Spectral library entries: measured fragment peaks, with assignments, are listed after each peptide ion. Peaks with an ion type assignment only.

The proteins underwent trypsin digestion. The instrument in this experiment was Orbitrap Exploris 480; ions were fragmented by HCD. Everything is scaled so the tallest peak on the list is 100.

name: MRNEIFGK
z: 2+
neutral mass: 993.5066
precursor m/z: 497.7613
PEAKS
101.108   10 K immonium;
104.053   11 M immonium;
120.081   49 F immonium;
129.103   100 y1-H2O;
130.087   31 y1-NH3;
147.114   45 y1;
186.124   20 y2-H2O;
187.108   6 y2-NH3;
204.135   75 y2;
266.122   5 b4²⁺;
271.123   8 b2-NH3;
351.205   43 y3;
488.760   7 p-H2O²⁺;
489.254   12 p-NH3²⁺;
503.243   9 a4;
514.214   6 b4-NH3;
531.236   78 b4;
616.329   11 a5;
644.322   83 b5;
690.350   10 y6-NH3;
707.373   7 y6;
763.396   41 a6;
791.392   68 b6;
820.420   15 a7;
848.412   46 b7
Certainty: 0.99

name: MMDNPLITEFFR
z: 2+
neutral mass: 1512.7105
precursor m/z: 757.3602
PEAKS
104.054   33 M immonium;
120.081   54 F immonium;
175.121   10 y1;
235.095   29 a2;
247.077   10 internal MD;
263.090   22 b2;
361.119   14 internal MDN;
378.118   15 b3;
469.264   9 y3;
511.789   17 y8²⁺;
572.187   21 b5-NH3;
699.347   82 y5;
812.435   52 y6;
925.515   25 y7;
1022.573   100 y8;
1136.615   18 y9;
1251.654   39 y10
Certainty: 0.90

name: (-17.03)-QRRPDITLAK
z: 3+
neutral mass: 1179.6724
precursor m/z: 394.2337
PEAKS
101.108   4 K immonium;
129.103   93 y1-H2O;
130.087   65 y1-NH3;
147.113   74 y1;
157.134   24 internal LA-CO;
185.130   8 internal LA;
187.145   5 internal IT-CO;
200.141   5 y2-H2O;
212.625   12 b3²⁺;
215.140   4 internal IT;
218.151   16 y2;
318.666   73 b5²⁺;
331.236   4 y3;
375.210   10 b6²⁺;
416.727   15 b7-H2O²⁺;
425.732   75 b7²⁺;
473.272   14 b8-H2O²⁺;
482.275   100 b8²⁺;
517.794   91 b9²⁺;
619.299   12 b5-NH3;
757.448   4 y7;
833.435   7 b7-NH3
Certainty: 0.99